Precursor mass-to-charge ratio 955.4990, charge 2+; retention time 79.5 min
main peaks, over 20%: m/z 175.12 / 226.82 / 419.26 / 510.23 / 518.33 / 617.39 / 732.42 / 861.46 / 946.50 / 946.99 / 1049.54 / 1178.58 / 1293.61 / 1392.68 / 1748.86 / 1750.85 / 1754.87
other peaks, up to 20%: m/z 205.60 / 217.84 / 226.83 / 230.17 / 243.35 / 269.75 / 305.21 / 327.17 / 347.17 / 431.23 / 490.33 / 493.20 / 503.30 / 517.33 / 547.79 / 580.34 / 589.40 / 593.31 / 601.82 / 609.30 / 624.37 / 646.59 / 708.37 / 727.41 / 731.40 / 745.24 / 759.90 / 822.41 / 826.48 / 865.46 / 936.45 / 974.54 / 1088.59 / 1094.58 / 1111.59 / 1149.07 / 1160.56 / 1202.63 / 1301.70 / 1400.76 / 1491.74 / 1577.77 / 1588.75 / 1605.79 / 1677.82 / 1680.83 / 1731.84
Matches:
#1 (+304.21)-NVVDELNNVVYGDR [99%]
Share of listed intensity explained: 59% | Bonds covered: 12 of 13 | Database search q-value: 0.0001 | Protein: Methyl-accepting chemotaxis protein (mcp, Q6MNZ1) | Position in protein: 594-607 | Measured neutral mass: 1908.983 Da
Identified fragments: 175.12 = y1, 347.17 = y3, 510.23 = y4, 609.30 = y5, 708.37 = y6, 822.41 = y7, 936.45 = y8, 1049.54 = y9, 1178.58 = y10, 1293.61 = y11, 1392.68 = y12, 1491.74 = y13, 419.26 = b1, 518.33 = b2, 617.39 = b3, 732.42 = b4, 861.46 = b5, 974.54 = b6, 1088.59 = b7, 1202.63 = b8, 1301.70 = b9, 1400.76 = b10, 493.20 = y4-NH3, 1160.56 = y10-H2O, 490.33 = a2, 589.40 = a3, 946.50 = p-H2O++, 946.99 = p-NH3++, 305.21 = tag ion

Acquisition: Derived from Bdellovibrio bacteriovorus HD100. Sample details: strain: HD100 and K-12 MG1655; material: cell pellet; genotype: wild type; medium: Ca/HEPES buffer. The protease used was trypsin. Mass spectrometer: Orbitrap Fusion Lumos.